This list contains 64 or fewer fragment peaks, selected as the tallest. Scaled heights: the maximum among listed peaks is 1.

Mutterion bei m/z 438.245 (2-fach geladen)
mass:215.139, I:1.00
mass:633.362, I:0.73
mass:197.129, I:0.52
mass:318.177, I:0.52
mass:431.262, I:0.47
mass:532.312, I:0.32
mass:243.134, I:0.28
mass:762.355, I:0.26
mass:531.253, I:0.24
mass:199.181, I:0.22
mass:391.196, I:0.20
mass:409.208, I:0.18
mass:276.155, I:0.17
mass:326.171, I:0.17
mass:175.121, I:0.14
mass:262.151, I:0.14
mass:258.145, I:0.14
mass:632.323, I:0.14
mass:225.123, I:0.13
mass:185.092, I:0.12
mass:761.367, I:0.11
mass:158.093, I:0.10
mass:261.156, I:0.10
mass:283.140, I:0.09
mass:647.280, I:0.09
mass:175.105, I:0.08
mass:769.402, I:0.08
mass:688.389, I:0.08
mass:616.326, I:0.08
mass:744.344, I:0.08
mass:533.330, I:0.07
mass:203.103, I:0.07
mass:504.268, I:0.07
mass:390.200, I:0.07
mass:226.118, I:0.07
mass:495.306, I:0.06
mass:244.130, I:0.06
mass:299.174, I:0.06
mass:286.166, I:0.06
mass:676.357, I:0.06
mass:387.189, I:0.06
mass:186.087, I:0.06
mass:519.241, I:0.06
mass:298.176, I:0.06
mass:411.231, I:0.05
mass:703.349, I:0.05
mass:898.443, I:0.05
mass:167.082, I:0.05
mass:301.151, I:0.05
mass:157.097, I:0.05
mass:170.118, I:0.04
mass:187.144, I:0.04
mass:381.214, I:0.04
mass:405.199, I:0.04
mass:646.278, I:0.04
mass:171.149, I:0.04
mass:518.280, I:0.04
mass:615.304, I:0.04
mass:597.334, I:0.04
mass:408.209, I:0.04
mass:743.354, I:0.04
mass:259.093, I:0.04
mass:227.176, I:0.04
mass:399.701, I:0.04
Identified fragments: 185.092 [internal TT-H2O] | 203.103 [internal TT] | 215.139 [a2] | 225.123 [b2-H2O] | 243.134 [b2] | 244.130 [y2-NH3] | 258.145 [y5-NH3^2] | 261.156 [y2] | 301.151 [y3-NH3] | 318.177 [y3] | 326.171 [b3-H2O] | 431.262 [y4] | 532.312 [y5] | 616.326 [y6-NH3] | 633.362 [y6]
Candidate: EITTLGNK [99%]
Cleavages seen: 5 of 7
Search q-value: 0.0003
Protein: Endoribonuclease YicC-like C-terminal domain-containing protein (aq_771, O66970)
Location: 86-93
Organism: Aquifex aeolicus
Measured neutral mass: 874.475 Da
Order not shown by the fragments: E1-I2, N7-K8

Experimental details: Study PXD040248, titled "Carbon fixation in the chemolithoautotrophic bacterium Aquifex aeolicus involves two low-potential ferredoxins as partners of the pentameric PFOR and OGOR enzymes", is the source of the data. Species: Aquifex aeolicus. Cells lysed, total soluble and membrane proteins solubilised in 5% SDS, trypsin digested on S-Trap micro columns; nano-LC C18 (EASY-spray) on Q Exactive Plus, top-10 data-dependent acquisition, Proteome Discoverer/Sequest search. Conditions of this sample: strain: VF5; material: cells; medium: SME mineral medium with thiosulfate under H2/CO2; time: late exponential phase; extract: total protein extract (5% SDS), S-Trap digestion. Digestion: trypsin. MS2 fragmentation method: HCD.